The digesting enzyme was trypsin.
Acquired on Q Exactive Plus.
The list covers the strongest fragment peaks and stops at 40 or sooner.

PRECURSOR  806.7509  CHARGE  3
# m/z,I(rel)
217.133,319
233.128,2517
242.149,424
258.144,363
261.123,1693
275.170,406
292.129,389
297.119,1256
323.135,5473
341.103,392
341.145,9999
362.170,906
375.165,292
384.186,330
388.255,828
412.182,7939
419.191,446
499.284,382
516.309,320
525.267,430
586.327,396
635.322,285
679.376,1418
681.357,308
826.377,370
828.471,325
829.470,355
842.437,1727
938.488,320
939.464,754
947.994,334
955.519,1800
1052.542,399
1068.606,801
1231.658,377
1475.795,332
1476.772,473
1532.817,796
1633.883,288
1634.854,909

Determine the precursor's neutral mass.
It is 2417.231 Da, since (m/z − 1.00728) × 3 gives that value.

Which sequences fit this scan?
[Gln->pyro-Glu]-QTQAIPYTGPFYLLYYQLQK, 0.99

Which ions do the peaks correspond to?
275.170 (y2) | 388.255 (y3) | 516.309 (y4) | 679.376 (y5) | 842.437 (y6) | 955.519 (y7) | 1068.606 (y8) | 1231.658 (y9) | 1475.795 (y11) | 1532.817 (y12) | 1633.883 (y13) | 341.145 (b3) | 412.182 (b4) | 525.267 (b5) | 258.144 (y2-NH3) | 499.284 (y4-NH3) | 938.488 (y7-NH3) | 681.357 (y10-NH3++) | 323.135 (b3-H2O) | 384.186 (a4) | 233.128 (int. PY-CO) | 242.149 (int. QL) | 261.123 (int. PY) | 292.129 (int. YQ) | 362.170 (int. PYT) | 419.191 (int. PYTG)

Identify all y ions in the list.
y2, y3, y4, y5, y6, y7, y8, y9, y11, y12 and y13.